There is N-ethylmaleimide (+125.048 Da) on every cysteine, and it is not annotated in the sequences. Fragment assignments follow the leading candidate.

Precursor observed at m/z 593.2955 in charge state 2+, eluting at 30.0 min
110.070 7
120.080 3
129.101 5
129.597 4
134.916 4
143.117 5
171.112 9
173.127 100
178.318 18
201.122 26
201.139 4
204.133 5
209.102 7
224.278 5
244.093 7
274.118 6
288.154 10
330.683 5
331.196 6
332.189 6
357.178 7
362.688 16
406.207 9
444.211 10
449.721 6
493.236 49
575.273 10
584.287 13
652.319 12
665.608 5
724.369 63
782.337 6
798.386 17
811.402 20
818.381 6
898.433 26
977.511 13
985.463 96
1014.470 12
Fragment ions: 110.07 [H immonium], 129.10 [y1-H2O], 173.13 [a2], 201.12 [b2], 204.13 [y2], 288.15 [b3], 332.19 [y3], 357.18 [b4-H2O], 362.69 [y7^2], 406.21 [y8^2], 444.21 [b5-H2O], 449.72 [y9^2], 493.24 [y10^2], 584.29 [parent-H2O^2], 724.37 [y7], 811.40 [y8], 898.43 [y9], 985.46 [y10]
Peptide call: SISSSPASHQGK
Match confidence: 99%
Other candidates: none found
Modifications: none | Chemical formula: C48H80N16O19 | Precursor mass error: -1.8 ppm | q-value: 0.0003 | Termini: one end was not made by the enzyme | Residues the ladder does not order: S1-I2, P6-H9, G11-K12

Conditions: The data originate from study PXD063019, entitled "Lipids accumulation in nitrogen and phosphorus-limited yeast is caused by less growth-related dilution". The study's record names Yarrowia lipolytica and Rhodotorula toruloides. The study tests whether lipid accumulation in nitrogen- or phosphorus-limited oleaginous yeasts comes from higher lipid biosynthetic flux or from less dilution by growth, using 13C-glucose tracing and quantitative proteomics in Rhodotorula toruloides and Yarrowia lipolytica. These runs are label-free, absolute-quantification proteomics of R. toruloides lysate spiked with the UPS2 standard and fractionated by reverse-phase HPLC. Sample conditions: strain: IFO0880; material: cells; method: label-free data-dependent acquisition, Orbitrap Fusion Lumos. Digestion: trypsin. The spectra were recorded with HCD fragmentation.